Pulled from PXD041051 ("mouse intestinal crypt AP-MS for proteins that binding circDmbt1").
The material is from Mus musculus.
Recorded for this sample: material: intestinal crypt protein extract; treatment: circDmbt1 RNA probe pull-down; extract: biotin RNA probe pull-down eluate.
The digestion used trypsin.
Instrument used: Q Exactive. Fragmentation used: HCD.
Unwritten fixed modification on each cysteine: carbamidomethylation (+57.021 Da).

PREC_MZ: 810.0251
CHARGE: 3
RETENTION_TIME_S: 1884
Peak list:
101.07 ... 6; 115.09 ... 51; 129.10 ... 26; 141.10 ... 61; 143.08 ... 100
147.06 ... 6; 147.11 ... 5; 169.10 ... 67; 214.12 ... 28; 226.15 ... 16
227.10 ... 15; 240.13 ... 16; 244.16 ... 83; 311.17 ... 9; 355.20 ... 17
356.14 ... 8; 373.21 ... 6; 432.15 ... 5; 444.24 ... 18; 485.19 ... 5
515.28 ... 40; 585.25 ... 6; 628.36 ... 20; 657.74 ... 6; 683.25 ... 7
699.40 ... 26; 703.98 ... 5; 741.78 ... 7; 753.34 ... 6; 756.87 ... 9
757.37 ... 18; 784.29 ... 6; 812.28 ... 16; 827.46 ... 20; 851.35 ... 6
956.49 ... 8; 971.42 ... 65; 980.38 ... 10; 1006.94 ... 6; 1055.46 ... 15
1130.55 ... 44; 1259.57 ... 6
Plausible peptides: {"AAAPAPEEEMDECEQALAAEPKA": "85%", "something unlisted": "15%"}
Chemical formula: C100H158N26O40S2
Theoretical neutral mass: 2427.0570 Da
Bond coverage: 6 of 22
Source protein: Elongation factor 1-gamma (Eef1g, Q9D8N0)
Protein positions: 254-276
Protein's organism: Mus musculus
Cleavage: one end was not made by the enzyme
Peak labels: 143.08 b2, 115.09 a2, 515.28 y5, 214.12 b3, 699.40 y7, 444.24 y4, 355.20 EPK internal, 240.13 AAP internal, 311.17 b4, 356.14 PEE internal, 101.07 immonium Q, 485.19 PEEE internal